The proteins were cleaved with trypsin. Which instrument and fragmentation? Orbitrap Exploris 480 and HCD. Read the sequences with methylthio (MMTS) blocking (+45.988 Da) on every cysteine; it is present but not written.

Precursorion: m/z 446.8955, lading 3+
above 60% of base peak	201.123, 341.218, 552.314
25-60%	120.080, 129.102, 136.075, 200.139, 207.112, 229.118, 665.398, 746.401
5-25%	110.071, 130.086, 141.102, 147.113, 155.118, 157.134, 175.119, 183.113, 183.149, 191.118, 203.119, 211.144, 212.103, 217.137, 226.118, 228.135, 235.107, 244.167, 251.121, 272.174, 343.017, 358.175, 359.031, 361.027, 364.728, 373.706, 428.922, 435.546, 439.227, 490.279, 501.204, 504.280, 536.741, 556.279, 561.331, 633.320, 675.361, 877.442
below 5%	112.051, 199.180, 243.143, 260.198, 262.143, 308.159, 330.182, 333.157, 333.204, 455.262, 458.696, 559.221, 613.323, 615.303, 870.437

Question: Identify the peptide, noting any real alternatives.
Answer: NLSFMLENKDK (confidence 0.99)

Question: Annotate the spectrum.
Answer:
| m/z | ion |
|---|---|
| 120.080 | F immonium |
| 129.102 | y1-H2O |
| 130.086 | y1-NH3 |
| 147.113 | y1 |
| 200.139 | a2 |
| 228.135 | b2 |
| 262.143 | y2 |
| 308.159 | y5-H2O^2+ |
| 358.175 | internal NKD |
| 373.706 | y6^2+ |
| 439.227 | y7^2+ |
| 504.280 | y4 |
| 556.279 | y9^2+ |
| 615.303 | y5-H2O |
| 633.320 | y5 |
| 746.401 | y6 |
| 877.442 | y7 |

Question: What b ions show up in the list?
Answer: b2.

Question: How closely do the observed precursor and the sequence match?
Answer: Theory gives m/z 446.8956; the error is then -0.2 ppm.

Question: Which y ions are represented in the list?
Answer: y1, y2, y4, y5, y6, y7 and y9.